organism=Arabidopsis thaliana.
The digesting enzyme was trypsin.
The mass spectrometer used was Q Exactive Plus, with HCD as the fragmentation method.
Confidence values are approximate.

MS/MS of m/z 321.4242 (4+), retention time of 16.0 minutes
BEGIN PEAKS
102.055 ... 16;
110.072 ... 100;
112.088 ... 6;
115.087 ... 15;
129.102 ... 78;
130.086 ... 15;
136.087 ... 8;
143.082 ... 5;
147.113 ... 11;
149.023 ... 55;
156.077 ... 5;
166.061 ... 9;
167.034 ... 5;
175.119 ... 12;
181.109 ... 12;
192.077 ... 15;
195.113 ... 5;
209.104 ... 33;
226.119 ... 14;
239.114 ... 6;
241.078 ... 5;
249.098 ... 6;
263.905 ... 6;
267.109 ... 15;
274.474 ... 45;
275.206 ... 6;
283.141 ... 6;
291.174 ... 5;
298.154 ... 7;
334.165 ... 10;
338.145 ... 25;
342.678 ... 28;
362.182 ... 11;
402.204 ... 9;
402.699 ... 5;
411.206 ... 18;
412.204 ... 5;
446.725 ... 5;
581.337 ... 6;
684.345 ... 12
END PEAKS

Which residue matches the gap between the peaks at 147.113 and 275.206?
The two peaks differ by 128.093; this matches lysine (K), residue mass 128.095.

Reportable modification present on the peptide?
None.

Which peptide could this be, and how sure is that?
AHELKEEGNKK
Estimated confidence: 0.99

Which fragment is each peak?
{"147.113": "y1", "275.206": "y2", "209.104": "b2", "338.145": "b3", "226.119": "b4++", "129.102": "y1-H2O", "130.086": "y1-NH3", "181.109": "a2", "102.055": "imm. E", "110.072": "imm. H"}

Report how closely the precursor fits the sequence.
The m/z should be 321.4242 in theory, so the error is 0.0 ppm.

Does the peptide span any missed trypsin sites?
Yes, 2: after K5 and K10.